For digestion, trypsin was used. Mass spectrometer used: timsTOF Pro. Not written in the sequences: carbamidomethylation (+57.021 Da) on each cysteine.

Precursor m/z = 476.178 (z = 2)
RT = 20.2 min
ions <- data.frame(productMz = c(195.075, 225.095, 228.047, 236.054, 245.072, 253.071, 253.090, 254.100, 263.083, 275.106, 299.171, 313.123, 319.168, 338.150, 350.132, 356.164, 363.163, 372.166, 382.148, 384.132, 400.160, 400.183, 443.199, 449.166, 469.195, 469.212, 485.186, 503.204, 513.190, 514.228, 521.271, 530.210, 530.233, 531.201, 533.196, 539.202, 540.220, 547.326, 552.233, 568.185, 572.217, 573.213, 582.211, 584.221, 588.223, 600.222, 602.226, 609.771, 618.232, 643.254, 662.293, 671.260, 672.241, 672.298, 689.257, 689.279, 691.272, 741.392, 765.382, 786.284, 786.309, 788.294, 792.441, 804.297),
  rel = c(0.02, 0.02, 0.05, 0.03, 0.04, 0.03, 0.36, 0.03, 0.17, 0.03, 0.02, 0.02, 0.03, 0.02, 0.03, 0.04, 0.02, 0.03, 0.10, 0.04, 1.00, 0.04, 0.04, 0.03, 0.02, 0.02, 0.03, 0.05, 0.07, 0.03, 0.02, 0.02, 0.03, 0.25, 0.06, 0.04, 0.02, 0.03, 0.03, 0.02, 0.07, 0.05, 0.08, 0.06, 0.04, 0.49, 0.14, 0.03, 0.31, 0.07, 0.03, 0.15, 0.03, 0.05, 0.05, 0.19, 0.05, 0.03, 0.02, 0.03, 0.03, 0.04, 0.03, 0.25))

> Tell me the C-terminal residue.
Glutamate, i.e. E.

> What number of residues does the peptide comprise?
Length: 8 residues.

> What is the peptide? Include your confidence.
- DHFMSADE [high, 99%]

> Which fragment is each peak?
225.10	a2
253.09	b2
372.17	a3
382.15	b3-H2O
400.16	b3
503.20	a4
513.19	b4-H2O
531.20	b4
600.22	b5-H2O
618.23	b5
671.26	b6-H2O
786.28	b7-H2O
804.30	b7

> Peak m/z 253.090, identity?
m/z 253.090: b2, the first 2 residues (DH), charge 1+.

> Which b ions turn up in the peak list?
b2, b3, b4, b5 and b7.

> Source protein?
ATP-dependent Clp protease proteolytic subunit (clpP, B8GX16), residues 180 to 187.